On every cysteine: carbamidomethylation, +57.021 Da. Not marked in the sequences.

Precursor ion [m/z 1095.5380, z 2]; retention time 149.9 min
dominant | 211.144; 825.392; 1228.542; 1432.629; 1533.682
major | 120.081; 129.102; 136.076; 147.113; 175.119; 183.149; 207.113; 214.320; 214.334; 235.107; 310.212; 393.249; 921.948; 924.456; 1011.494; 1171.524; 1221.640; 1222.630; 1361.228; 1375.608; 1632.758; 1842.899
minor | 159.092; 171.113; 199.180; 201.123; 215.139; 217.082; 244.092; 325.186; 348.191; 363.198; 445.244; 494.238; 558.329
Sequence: SFIPLVTGFGCSVPAYMSTR
Posterior probability: 99%
Competing matches: none found
Modified residues: only the fixed ones | Matched intensity: 76% | Bond coverage: 15 of 19 | Residues the ladder does not order: S1-F2, P14-Y16, S18-T19
Explained peaks: imm(F) 120.081 | imm(Y) 136.076 | y1 175.119 | int(IP-CO) 183.149 | int(VT) 201.123 | a2 207.113 | int(IP) 211.144 | b2 235.107 | int(PLV) 310.212 | b3 348.191 | y3 363.198 | b4 445.244 | y4 494.238 | b5 558.329 | y7 825.392 | y17^2 921.948 | y8 924.456 | y9 1011.494 | y10 1171.524 | y11 1228.542 | y12 1375.608 | y13 1432.629 | y14 1533.682 | y15 1632.758 | y17 1842.899

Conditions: Conditions of this sample: organism: microbial mat metagenome (Epsilon- and Gammaproteobacteria); material: filamentous microbial biofilm; setting: shallow-water marine gas vent, about 3 m depth; extract: total protein, Laemmli buffer and urea, in-gel trypsin digest; method: label-free nanoLC-MS/MS, C18, Q Exactive HF, data-dependent acquisition. The digest was prepared with trypsin.